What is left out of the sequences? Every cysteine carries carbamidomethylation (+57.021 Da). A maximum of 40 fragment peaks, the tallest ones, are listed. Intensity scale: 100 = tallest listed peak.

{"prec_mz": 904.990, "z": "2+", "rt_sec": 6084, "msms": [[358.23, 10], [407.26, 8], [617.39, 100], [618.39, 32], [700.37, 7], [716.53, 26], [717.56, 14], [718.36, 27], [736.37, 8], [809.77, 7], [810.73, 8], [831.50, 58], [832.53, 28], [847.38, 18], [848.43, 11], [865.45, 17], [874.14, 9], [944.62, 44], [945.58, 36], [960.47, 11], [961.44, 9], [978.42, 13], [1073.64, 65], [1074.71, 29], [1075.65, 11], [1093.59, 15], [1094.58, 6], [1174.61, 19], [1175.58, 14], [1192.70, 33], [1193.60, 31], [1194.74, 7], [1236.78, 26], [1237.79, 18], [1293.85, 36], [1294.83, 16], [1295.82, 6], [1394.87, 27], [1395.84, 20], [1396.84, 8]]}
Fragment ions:
407.26,y3+
617.39,y5+
716.53,y6+
831.50,y7+
944.62,y8+
1073.64,y9+
1236.78,y10+
1293.85,y11+
1394.87,y12+
736.37,b7+
865.45,b8+
978.42,b9+
1093.59,b10+
1192.70,b11+
718.36,b7-H2O+
847.38,b8-H2O+
960.47,b9-H2O+
1174.61,b11-H2O+
618.39,y5+ 13C
717.56,y6+ 13C
832.53,y7+ 13C
848.43,b8-H2O+ 13C
961.44,b9-H2O+ 13C
1074.71,y9+ 13C
1094.58,b10+ 13C
1175.58,b11-H2O+ 13C
1193.60,b11+ 13C
1237.79,y10+ 13C
1294.83,y11+ 13C
1395.84,y12+ 13C
Candidates, best first:
- ATLETGYEIDVPLFIK, very strong, 99%
Molecular formula: C85H133N17O26 | Calculated monoisotopic mass: 1807.9608 Da | Intensity explained: 88% | Protein match: Elongation factor P (efp, Q600M5) | Precursor neutral mass: 1807.965 Da | Residues whose order the peaks leave open: A1-E4, P12-L13, F14-K16

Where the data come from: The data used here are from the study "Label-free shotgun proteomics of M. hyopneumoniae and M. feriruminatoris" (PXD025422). Species in the dataset: Mesomycoplasma hyopneumoniae 232 and Mycoplasma feriruminatoris. Sample details: strain: 232; material: cells; medium: Hayflick medium without glucose with 0.5% sodium pyruvate; time: 48 h growth. Peptides were generated by digestion with trypsin. Instrument: LTQ Orbitrap Velos (fragmentation by CID). Expect fragment mass errors of up to 0.5 m/z.